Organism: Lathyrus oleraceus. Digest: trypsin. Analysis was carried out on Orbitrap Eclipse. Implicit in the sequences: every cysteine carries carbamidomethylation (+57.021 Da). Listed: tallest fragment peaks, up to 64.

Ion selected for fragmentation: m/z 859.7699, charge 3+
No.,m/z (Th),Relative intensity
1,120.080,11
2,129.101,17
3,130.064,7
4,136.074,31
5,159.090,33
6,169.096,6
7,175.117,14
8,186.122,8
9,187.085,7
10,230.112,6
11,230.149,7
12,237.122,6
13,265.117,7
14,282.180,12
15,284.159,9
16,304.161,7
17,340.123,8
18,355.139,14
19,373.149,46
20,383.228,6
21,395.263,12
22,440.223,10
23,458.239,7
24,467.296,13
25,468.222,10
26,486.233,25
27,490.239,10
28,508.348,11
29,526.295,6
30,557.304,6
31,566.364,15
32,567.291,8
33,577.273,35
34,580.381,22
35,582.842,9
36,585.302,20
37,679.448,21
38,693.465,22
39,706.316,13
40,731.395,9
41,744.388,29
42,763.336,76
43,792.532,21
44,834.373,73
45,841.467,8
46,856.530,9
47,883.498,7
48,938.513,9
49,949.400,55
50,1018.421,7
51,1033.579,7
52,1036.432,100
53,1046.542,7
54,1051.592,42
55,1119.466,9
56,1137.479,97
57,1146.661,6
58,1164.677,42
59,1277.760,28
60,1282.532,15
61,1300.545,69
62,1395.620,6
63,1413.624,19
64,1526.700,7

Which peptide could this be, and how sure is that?
1) EGWIVGKPAILLYTSDAGESWER (99%)

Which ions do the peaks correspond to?
ion	m/z
imm Y	136.07
imm W	159.09
internal-PA	169.10
y1	175.12
internal-GK	186.12
internal-YT-28	237.12
internal-YT	265.12
internal-PAI	282.18
y2	304.16
b3-18	355.14
b3	373.15
internal-PAIL	395.26
a4	458.24
b4-18	468.22
b4	486.23
y3	490.24
internal-PAILL	508.35
b10^2+	526.30
a5	557.30
b5-18	567.29
y4	577.27
b11^2+	582.84
b5	585.30
y5	706.32
y6	763.34
y7	834.37
b9	938.51
y8	949.40
y9-18	1018.42
b10-18	1033.58
y9	1036.43
y19^2+	1046.54
b10	1051.59
y10-18	1119.47
y10	1137.48
b11-18	1146.66
b11	1164.68
b12	1277.76
y11-18	1282.53
y11	1300.55
y12-18	1395.62
y12	1413.62
y13	1526.70

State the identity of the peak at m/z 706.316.
The ion y5 gives the peak at m/z 706.316; it corresponds to the last 5 residues (ESWER), charge 1+.

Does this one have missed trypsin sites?
No.

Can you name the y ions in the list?
y1, y2, y3, y4, y5, y6, y7, y8, y9, y10, y11, y12, y13 and y19.